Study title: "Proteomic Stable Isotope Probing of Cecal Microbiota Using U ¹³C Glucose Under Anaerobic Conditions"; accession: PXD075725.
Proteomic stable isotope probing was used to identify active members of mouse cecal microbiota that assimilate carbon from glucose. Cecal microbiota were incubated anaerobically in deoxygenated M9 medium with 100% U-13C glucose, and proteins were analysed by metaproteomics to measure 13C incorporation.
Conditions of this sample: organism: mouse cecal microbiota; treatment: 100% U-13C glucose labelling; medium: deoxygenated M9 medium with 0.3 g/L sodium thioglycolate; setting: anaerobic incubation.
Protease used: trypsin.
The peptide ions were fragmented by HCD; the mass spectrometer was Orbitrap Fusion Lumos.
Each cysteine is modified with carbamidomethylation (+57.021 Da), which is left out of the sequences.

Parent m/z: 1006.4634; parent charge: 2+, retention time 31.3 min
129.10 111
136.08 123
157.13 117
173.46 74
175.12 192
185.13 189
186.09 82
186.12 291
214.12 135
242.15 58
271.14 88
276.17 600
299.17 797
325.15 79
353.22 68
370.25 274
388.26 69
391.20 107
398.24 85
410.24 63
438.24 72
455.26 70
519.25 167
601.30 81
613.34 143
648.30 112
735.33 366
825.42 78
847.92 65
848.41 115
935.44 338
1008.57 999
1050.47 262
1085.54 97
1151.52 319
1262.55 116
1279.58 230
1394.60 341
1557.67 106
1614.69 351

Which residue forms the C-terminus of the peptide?
It is arginine (R).

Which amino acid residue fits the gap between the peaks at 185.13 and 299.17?
The gap amounts to 114.04; the matching residue is asparagine (N) at residue mass 114.04.

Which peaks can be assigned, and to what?
136.08 (Y immonium), 157.13 (a(2)), 175.12 (y(1)), 185.13 (b(2)), 186.09 (int. AN), 186.12 (int. NV-CO), 214.12 (int. NV), 271.14 (int. NVG), 276.17 (y(2)), 299.17 (b(3)), 370.25 (a(4)), 391.20 (y(3)), 398.24 (b(4)), 438.24 (b(5)-NH3), 455.26 (b(5)), 519.25 (y(4)), 601.30 (b(6)-NH3), 648.30 (y(5)), 735.33 (y(6)), 848.41 (y(7)), 935.44 (y(8)), 1050.47 (y(9)), 1151.52 (y(10)), 1262.55 (y(11)-NH3), 1279.58 (y(11)), 1394.60 (y(12)), 1557.67 (y(13)), 1614.69 (y(14))

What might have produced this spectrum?
LANVGYDQTDSLSEQDTR (0.99)

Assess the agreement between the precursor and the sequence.
The m/z calculates to 1006.4638, so the error is -0.4 ppm.